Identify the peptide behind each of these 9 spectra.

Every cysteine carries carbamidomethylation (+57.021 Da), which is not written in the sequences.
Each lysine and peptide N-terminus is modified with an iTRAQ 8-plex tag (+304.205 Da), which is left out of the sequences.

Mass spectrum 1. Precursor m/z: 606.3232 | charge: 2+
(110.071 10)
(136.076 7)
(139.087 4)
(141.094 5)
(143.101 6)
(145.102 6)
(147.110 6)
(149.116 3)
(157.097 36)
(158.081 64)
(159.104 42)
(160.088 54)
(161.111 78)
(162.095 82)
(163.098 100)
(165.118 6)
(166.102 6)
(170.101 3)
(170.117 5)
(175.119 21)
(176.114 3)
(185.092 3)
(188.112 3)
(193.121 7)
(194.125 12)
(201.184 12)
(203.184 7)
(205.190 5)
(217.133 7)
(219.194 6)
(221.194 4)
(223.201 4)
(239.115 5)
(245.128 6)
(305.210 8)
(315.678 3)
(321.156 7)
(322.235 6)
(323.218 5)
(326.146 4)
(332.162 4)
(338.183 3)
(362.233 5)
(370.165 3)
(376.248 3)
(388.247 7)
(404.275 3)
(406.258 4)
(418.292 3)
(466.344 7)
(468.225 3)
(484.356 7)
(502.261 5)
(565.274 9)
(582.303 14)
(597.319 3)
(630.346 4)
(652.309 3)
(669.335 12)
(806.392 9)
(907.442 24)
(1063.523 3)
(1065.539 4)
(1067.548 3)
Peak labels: imm H (110.071), imm Y (136.076), y1 (175.119), whole tag (305.210), y2-NH3 (321.156), y2 (338.183), b1 (406.258), y3-NH3 (468.225), y4-NH3 (565.274), y4 (582.303), prec-H2O(2+) (597.319), b3 (630.346), y5-NH3 (652.309), y5 (669.335), y6 (806.392)
Best hit: THSPFYR
How sure: high, 90%
Explained intensity: 14%
Bonds covered: 5 of 6

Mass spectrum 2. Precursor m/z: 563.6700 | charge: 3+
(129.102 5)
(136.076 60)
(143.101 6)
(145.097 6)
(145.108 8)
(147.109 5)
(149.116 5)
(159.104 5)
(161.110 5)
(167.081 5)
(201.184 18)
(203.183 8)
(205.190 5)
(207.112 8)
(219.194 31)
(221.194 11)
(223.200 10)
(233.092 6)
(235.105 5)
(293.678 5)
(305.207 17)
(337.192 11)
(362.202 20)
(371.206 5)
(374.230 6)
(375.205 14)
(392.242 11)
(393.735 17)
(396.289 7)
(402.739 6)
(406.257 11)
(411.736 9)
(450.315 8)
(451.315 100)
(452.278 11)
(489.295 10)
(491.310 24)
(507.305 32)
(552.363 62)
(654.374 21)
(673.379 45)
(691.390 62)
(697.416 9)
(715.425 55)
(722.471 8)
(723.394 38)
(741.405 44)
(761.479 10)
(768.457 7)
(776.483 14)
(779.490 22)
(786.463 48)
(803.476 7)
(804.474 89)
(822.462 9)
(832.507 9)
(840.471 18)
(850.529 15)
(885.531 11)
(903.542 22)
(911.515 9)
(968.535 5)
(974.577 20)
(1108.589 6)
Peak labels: imm Y (136.076), int AY-CO (207.112), int AY (235.105), y4(2+) (393.735), b1 (406.257), y1 (451.315), b2-H2O (489.295), b2 (507.305), y2 (552.363), b4-H2O (673.379), b4 (691.390), y3-H2O (697.416), y3 (715.425), y4-H2O (768.457), a5 (776.483), y4 (786.463), b5 (804.474), y5 (885.531), b6 (903.542), b7 (974.577)
Best hit: TTPSIVAYTK
How sure: very high, 99%
Explained intensity: 57%
Bonds covered: 8 of 9

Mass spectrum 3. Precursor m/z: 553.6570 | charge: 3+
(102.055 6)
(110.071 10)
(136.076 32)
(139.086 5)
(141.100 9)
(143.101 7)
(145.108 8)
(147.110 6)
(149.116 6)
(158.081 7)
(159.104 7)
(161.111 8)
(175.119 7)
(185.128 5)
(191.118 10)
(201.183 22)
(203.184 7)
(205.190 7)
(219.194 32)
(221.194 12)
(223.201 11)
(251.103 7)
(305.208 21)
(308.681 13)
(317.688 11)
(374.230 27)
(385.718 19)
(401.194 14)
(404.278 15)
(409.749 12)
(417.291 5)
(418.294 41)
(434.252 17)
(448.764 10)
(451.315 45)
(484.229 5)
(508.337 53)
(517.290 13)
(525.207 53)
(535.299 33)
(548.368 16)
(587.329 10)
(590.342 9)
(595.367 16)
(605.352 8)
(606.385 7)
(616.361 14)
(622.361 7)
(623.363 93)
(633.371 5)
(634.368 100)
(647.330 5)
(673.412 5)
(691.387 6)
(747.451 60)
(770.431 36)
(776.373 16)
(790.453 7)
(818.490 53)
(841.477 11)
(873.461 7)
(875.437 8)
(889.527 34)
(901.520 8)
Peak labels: imm E (102.055), int LA (185.128), y4(2+) (385.718), b1 (434.252), y1 (451.315), y2 (508.337), b2-H2O (517.290), b2 (535.299), y3-H2O (605.352), b3-H2O (616.361), y3 (623.363), b3 (634.368), b4 (747.451), y4 (770.431), b5 (818.490), y5 (841.477), b6 (889.527)
Best hit: ETVLAAFDGK
How sure: very high, 99%
Explained intensity: 51%
Bonds covered: 9 of 9

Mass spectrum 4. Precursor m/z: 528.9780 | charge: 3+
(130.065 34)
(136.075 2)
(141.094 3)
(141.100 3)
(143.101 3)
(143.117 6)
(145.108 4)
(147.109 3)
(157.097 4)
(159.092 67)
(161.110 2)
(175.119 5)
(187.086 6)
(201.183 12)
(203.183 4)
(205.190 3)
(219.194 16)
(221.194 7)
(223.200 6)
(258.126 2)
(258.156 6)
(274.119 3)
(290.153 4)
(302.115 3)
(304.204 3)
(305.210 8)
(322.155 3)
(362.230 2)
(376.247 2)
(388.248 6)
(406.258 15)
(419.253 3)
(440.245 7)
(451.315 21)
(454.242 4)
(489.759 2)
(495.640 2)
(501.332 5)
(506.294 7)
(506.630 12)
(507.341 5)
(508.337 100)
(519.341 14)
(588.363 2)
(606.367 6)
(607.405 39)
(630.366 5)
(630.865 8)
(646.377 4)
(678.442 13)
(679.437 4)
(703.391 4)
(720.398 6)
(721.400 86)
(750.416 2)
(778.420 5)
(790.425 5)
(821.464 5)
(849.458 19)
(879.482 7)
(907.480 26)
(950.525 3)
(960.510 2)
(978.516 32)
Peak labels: int VG (157.097), imm W (159.092), y3(2+) (304.204), whole tag (305.210), b1 (406.258), y1 (451.315), b2-H2O (501.332), y2 (508.337), b2 (519.341), b3-H2O (588.363), b3 (606.367), y3 (607.405), y4 (678.442), b4-H2O (703.391), b4 (721.400), a5 (879.482), b5 (907.480), a6 (950.525), b6-H2O (960.510), b6 (978.516)
Best hit: TISDWAVGK
How sure: very high, 99%
Explained intensity: 64%
Bonds covered: 8 of 8

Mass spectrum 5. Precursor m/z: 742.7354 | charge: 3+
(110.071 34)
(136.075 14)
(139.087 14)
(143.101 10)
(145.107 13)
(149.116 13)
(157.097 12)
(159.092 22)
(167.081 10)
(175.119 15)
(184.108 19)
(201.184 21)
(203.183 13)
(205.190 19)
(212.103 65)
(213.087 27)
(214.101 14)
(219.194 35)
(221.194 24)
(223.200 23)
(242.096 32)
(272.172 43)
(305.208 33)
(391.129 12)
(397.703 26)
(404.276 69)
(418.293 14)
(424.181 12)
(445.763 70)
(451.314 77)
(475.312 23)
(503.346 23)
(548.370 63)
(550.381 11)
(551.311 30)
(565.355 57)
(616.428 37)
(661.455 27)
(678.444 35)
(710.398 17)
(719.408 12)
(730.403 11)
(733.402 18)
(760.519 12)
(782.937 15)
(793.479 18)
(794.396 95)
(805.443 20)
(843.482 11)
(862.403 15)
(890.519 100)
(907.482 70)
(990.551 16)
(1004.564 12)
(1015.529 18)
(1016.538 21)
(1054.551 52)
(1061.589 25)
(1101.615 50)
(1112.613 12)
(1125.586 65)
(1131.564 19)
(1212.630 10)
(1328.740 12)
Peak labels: int PN-CO (184.108), int PN (212.103), int PD (213.087), int AGM[+15.9949]D (391.129), b1 (404.276), int PNPD (424.181), y5(2+) (445.763), y1 (451.314), b2 (475.312), y7(2+) (551.311), y2 (565.355), y3 (678.444), b5-CH4SO (730.403), y4 (793.479), b5 (794.396), b6-CH4SO (843.482), y5 (890.519), b6 (907.482), b7-CH4SO (990.551), y6 (1004.564), b7 (1054.551), b8-CH4SO (1061.589), y7 (1101.615), b8 (1125.586)
Best hit: VAGM[+15.9949]DLFAPNPDINK
How sure: very high, 99%
Explained intensity: 56%
Bonds covered: 12 of 14

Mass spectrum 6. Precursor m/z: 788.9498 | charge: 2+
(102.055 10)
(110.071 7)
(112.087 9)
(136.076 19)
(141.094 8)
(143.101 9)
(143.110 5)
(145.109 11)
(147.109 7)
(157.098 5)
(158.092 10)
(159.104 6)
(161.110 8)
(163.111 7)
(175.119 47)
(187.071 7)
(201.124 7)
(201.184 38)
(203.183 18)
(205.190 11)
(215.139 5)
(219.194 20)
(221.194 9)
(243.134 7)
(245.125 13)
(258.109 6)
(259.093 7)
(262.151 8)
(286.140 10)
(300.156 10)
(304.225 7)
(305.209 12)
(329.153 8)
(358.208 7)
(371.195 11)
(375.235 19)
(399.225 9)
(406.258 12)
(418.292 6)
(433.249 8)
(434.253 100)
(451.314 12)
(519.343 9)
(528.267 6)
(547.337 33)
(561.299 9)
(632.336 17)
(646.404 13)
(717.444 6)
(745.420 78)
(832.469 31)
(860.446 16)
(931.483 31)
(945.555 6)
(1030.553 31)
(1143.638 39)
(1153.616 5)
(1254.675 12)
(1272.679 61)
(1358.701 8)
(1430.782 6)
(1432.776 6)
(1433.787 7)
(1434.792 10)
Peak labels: imm E (102.055), imm R-NH3 (112.087), y1-NH3 (158.092), y1 (175.119), int AD (187.071), int LS (201.124), int EL-CO (215.139), int EL (243.134), y2-NH3 (245.125), int AGE (258.109), y2 (262.151), int VAD (286.140), int ADI (300.156), y3-NH3 (358.208), int ADIA (371.195), y3 (375.235), int IVAD (399.225), a1 (406.258), b1 (434.253), a2 (519.343), b2 (547.337), y5 (561.299), y6 (632.336), b3 (646.404), b4 (717.444), y7 (745.420), b5 (832.469), y8 (860.446), y9 (931.483), b6 (945.555), y10 (1030.553), y11 (1143.638)
Best hit: EIVADIAGELSR
How sure: very high, 99%
Explained intensity: 63%
Bonds covered: 10 of 11

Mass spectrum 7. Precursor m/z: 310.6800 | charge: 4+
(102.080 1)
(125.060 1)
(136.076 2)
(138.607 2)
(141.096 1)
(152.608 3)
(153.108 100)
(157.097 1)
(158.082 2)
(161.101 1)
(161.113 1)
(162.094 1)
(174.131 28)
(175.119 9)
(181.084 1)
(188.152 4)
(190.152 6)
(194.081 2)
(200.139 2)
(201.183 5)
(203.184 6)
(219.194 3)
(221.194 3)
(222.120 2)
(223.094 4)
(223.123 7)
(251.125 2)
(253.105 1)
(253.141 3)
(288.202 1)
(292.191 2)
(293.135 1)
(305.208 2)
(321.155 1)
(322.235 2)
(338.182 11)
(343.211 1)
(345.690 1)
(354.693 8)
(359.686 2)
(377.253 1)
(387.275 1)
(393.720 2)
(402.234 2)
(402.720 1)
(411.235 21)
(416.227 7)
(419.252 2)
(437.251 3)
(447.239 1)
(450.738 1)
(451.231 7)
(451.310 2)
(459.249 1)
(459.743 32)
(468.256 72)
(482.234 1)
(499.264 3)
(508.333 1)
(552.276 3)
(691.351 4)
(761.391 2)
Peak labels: imm Y (136.076), y1 (175.119), y2-NH3 (321.155), y2 (338.182), y5-H2O(2+) (345.690), y5(2+) (354.693), b4-NH3(2+) (393.720), b4(2+) (402.234), y6-NH3(2+) (402.720), y6(2+) (411.235), b1 (419.252), y3 (437.251), y4 (552.276), y5-NH3 (691.351)
Best hit: NIRDVYR
How sure: high, 90%
Explained intensity: 17%
Bonds covered: 6 of 6

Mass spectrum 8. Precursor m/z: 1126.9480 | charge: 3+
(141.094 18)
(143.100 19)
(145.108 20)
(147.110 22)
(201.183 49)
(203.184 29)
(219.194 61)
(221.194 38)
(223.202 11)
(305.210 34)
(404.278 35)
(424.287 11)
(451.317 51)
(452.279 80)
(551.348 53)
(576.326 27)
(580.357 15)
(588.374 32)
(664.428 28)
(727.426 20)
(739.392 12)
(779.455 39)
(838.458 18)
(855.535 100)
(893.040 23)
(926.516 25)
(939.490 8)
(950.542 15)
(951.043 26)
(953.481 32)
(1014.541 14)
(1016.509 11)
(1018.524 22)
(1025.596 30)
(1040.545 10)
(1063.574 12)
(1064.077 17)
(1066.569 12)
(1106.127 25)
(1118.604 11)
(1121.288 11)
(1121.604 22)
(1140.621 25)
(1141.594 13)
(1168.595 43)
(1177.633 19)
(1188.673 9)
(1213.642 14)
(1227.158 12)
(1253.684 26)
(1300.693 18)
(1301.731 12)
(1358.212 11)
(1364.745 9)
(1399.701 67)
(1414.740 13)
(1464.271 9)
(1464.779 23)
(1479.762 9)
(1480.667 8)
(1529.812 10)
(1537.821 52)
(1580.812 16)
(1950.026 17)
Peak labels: whole tag (305.210), a1 (424.287), y1 (451.317), b1 (452.279), b2 (551.348), y2 (580.357), b3 (664.428), y3 (727.426), b4 (779.455), y4-NH3 (838.458), y10(2+) (893.040), y5 (926.516), b5 (939.490), y11(2+) (950.542), y11(2+) isotope (951.043), y6 (1025.596), b6 (1040.545), b13(2+) (1063.574), b13(2+) isotope (1064.077), y14(2+) (1106.127), prec-NH3(3+) (1121.288), y7 (1140.621), b7 (1168.595), b15(2+) (1177.633), b16(2+) (1227.158), y8 (1253.684), y17(2+) (1300.693), y18(2+) (1358.212), b9 (1364.745), y19(2+) (1414.740), y20(2+) (1464.271), b20(2+) (1464.779), b10 (1479.762)
Best hit: FVIDCTQPVDDKVLDVAQFEK
How sure: very high, 99%
Explained intensity: 49%
Bonds covered: 17 of 20

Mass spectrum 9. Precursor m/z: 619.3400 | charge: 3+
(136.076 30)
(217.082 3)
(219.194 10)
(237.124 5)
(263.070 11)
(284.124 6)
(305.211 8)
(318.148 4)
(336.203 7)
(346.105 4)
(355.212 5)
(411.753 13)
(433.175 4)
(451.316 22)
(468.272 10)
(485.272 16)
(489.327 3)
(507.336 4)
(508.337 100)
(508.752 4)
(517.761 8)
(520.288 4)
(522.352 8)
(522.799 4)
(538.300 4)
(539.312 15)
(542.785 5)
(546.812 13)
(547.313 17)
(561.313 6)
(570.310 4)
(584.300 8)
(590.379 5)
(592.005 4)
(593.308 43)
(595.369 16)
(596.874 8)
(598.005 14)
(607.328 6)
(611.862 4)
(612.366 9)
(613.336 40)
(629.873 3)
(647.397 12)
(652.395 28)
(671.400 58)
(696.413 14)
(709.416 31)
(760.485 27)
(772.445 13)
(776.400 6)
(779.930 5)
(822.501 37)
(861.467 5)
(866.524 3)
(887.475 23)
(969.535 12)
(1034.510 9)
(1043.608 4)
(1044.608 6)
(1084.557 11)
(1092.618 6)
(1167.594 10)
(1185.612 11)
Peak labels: imm Y (136.076), int DT (217.082), int M[+15.9949]D (263.070), whole tag (305.211), int GLM[+15.9949] (318.148), y3(2+) (336.203), int GLM[+15.9949]D (433.175), y1 (451.316), b1 (468.272), y2 (508.337), y6-H2O(2+) (508.752), y6(2+) (517.761), b2 (539.312), prec-CH4SO(3+) (598.005), prec-H2O(3+) (613.336), b3 (652.395), y3 (671.400), b4 (709.416), y4 (772.445), b5 (822.501), y5 (887.475), b6 (969.535), y6 (1034.510), b7 (1084.557), b8-H2O (1167.594), b8 (1185.612)
Best hit: YALGLM[+15.9949]DTYGK
How sure: very high, 99%
Explained intensity: 62%
Bonds covered: 10 of 10

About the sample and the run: Organism of origin: Phaeodactylum tricornutum. Digestion: trypsin. The instrument used was LTQ Orbitrap Velos.